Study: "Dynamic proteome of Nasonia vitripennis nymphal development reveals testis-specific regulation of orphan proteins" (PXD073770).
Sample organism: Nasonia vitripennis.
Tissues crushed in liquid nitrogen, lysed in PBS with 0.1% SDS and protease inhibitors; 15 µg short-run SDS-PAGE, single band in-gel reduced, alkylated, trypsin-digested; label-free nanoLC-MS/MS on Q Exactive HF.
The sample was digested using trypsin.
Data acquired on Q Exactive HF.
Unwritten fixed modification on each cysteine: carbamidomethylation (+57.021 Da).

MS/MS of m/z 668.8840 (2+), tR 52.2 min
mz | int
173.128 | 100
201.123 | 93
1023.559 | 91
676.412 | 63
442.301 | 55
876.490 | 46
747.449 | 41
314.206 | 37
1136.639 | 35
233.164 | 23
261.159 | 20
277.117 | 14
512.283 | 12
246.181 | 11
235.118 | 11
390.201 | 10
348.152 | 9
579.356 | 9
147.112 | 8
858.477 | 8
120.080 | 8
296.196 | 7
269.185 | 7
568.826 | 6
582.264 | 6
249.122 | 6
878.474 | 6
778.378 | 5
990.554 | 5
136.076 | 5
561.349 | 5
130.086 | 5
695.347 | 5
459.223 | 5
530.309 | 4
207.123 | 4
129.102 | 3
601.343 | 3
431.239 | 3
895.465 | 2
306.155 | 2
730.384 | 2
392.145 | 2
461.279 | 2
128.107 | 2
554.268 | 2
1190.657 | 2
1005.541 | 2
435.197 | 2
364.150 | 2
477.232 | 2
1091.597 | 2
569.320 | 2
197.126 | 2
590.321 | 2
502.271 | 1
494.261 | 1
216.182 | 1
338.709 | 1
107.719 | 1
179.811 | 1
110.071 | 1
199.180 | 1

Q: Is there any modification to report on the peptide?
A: No.

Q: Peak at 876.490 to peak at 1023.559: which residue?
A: The observed gap, 147.069, agrees with the residue mass of phenylalanine (F), 147.068.

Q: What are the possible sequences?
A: SIIFEAPHPVVK
ID confidence: secure, 99%

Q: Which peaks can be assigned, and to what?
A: a(2) = 173.128 | b(2) = 201.123 | y(9) = 1023.559 | y(6) = 676.412 | y(4) = 442.301 | y(8) = 876.490 | y(7) = 747.449 | b(3) = 314.206 | y(10) = 1136.639 | int. IF-CO = 233.164 | int. IF = 261.159 | int. FE = 277.117 | y(9)²⁺ = 512.283 | y(2) = 246.181 | int. PH = 235.118 | int. IFE = 390.201 | int. FEA = 348.152 | y(5) = 579.356 | y(1) = 147.112 | y(8)-H2O = 858.477 | imm(F) = 120.080 | b(3)-H2O = 296.196 | y(10)²⁺ = 568.826 | int. FE-CO = 249.122 | y(1)-NH3 = 130.086 | int. PHPVV = 530.309 | int. PH-CO = 207.123 | y(1)-H2O = 129.102 | int. PHPV = 431.239 | b(8) = 895.465 | int. APH = 306.155 | b(4) = 461.279 | b(11) = 1190.657 | y(9)-H2O = 1005.541 | int. EAPH = 435.197 | int. PV = 197.126 | b(5) = 590.321 | y(6)²⁺ = 338.709 | imm(H) = 110.071

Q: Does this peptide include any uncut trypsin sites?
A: No site was missed.